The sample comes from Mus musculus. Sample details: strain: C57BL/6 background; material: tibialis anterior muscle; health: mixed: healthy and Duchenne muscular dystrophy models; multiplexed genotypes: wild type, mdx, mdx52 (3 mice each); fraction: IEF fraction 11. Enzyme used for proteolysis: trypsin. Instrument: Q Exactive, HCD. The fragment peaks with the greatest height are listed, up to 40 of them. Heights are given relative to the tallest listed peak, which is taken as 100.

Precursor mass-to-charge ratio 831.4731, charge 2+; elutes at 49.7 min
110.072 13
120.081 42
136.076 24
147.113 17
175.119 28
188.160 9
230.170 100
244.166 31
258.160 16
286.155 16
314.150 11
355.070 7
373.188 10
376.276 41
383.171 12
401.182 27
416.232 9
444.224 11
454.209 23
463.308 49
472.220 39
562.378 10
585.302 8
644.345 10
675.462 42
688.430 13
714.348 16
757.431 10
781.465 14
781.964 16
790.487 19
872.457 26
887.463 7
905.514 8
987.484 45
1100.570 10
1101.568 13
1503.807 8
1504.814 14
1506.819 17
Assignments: 230.170 is cleaved tag, 376.276 is y1, 416.232 is b2, 463.308 is y2, 562.378 is y3, 644.345 is b3, 675.462 is y4, 757.431 is b4, 790.487 is y5, 872.457 is b5, 905.514 is y6, 987.484 is b6, 1100.570 is b7
Plausible peptides:
1) (+229.16)-GEK(+100.02)LDDLVSK(+229.16): 0.90
Chemical formula: C67[13C]8H126N14[15N]2O25; Theoretical neutral mass: 1660.9289 Da; Intensity explained: 45%; Bonds covered: 8 of 9; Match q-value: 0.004; Protein match: Synaptobrevin homolog YKT6 (Ykt6, Q9CQW1); Organism: Mus musculus; Order taken from the database: G1-E2